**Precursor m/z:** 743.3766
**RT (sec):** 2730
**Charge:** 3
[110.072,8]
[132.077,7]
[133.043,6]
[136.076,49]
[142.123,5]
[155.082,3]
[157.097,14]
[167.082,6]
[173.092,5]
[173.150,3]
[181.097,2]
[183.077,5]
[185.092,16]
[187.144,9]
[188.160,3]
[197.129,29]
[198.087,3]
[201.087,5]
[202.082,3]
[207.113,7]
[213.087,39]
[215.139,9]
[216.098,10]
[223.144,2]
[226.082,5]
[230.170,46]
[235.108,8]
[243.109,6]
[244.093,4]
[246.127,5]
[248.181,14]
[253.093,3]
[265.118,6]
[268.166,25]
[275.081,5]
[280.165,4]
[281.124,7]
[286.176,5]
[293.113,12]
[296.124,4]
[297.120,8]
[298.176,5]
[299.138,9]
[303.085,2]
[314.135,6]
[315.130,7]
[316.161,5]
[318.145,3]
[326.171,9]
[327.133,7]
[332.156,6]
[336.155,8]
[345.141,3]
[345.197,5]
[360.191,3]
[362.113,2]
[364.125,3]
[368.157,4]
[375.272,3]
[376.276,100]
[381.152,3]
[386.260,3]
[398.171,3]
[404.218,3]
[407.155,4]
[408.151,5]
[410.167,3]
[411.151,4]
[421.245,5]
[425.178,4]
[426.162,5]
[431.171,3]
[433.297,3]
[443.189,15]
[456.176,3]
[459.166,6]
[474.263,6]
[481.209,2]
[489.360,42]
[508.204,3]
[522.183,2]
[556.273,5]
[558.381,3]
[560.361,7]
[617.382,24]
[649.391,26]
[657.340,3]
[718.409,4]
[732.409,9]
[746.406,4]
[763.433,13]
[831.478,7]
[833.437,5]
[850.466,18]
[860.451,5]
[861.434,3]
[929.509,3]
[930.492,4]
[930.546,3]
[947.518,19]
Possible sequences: {"LTAYYENTPDLPSNC[Carbamidomethyl]IK[TMT6plex]": "almost certain"}
PTMs: carbamidomethylation on C15 and a TMT 6/10/11-plex tag on K17 | Formula: C96[13C]4H155N22[15N]O32S | Calculated monoisotopic mass: 2227.1034 Da | Explained intensity: 71% | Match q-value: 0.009 | Protein match: CG4 (cg4, O15797) | Organism: Plasmodium falciparum | Precursor neutral mass: 2227.108 Da | Residues the ladder does not order: L1-T2, Y4-L11
Fragment assignments:
ion	m/z
y1	376.276
Y immonium	136.076
intact tag	230.170
y2	489.360
internal PD	213.087
b2-H2O	197.129
y3	649.391
b3-H2O	268.166
y6	947.518
y5	850.466
internal PS	185.092
internal PS-CO	157.097
y4	763.433
internal YE	293.113
internal NT	216.098
a2	187.144
internal PDL	326.171
internal YY-CO	299.138
b2	215.139
internal AY	235.108
internal TAY	336.155
internal AY-CO	207.113
internal YY	327.133
internal PS-H2O	167.082
internal PSNC[Carbamidomethyl]	459.166
y6 2+	474.263
internal TPD	314.135
internal YE-CO	265.118
C(cam) immonium	133.043
y5-NH3	833.437
internal NC[Carbamidomethyl]	275.081
internal TA	173.092
internal LPS	298.176
internal EN-H2O	226.082
b3	286.176
internal YEN	407.155
y4-NH3	746.406
internal EN	244.093
y6-NH3	930.492
internal LPS-H2O	280.165
internal TPD-H2O	296.124
internal YYE	456.176
internal YENT	508.204
internal TAY-H2O	318.145
y6-H2O	929.509
internal NT-H2O	198.087
internal SN	202.082
internal AYY	398.171
internal ENT	345.141
internal TA-H2O	155.082
internal SNC[Carbamidomethyl]	362.113

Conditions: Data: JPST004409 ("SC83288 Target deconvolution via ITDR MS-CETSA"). The material is from Plasmodium falciparum. Sample conditions: run type: fraction series; material: live cells; treatment: SC83288 dose series and vehicle (DMSO); thermal challenge temperature: 37 °C; TMT channels: 10-point SC83288 concentration range and DMSO; fraction: 8. Proteins were digested with trypsin. For these measurements the instrument was Q Exactive and fragmentation was done by HCD.